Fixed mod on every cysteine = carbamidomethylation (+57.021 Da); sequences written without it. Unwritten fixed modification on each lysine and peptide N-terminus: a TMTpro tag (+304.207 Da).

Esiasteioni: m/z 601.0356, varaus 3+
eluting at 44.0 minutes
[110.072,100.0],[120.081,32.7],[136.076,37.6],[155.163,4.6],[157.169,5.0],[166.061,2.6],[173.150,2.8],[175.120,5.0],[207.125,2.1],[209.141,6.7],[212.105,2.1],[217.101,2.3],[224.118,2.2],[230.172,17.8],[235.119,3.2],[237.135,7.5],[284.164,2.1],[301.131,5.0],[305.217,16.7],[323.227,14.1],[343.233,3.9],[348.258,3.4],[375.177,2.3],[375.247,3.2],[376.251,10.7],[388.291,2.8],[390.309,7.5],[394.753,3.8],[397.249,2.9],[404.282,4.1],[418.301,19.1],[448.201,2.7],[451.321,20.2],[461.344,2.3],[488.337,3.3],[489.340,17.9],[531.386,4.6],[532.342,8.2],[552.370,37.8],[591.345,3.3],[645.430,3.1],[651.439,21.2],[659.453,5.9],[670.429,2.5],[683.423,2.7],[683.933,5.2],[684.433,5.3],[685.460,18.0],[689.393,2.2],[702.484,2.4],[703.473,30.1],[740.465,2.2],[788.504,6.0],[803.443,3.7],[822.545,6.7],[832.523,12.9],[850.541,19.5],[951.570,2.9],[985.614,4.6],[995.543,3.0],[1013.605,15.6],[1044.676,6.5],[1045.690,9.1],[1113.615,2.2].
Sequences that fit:
1. ALLTFYHVTK (confidence 0.99)
Chemical formula: C74[13C]14H139N15[15N]4O20
Explained intensity: 71%
Bonds covered: 8 of 9
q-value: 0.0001
Source protein: Importin-11 (Ipo11, Q8K2V6)
Location: 147-156
Precursor neutral mass: 1800.085 Da
What each peak is: 110.072 (H immonium), 120.081 (F immonium), 136.076 (Y immonium), 209.141 (internal HV-CO), 237.135 (internal HV), 301.131 (internal YH), 305.217 (tag ion), 348.258 (a1), 376.251 (b1), 394.753 (y4^2), 448.201 (internal FYH), 451.321 (y1), 461.344 (a2), 489.340 (b2), 552.370 (y2), 591.345 (y7-H2O^2), 651.439 (y3), 685.460 (b4-H2O), 703.473 (b4), 788.504 (y4), 822.545 (a5), 832.523 (b5-H2O), 850.541 (b5), 951.570 (y5), 985.614 (a6), 1013.605 (b6)

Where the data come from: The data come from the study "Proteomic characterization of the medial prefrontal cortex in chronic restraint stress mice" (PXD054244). Derived from Mus musculus. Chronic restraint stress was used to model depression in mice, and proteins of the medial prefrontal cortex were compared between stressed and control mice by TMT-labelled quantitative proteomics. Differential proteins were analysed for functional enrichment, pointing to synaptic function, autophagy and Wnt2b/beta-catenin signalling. The proteins were cleaved with trypsin. These spectra were measured on Orbitrap Fusion Lumos.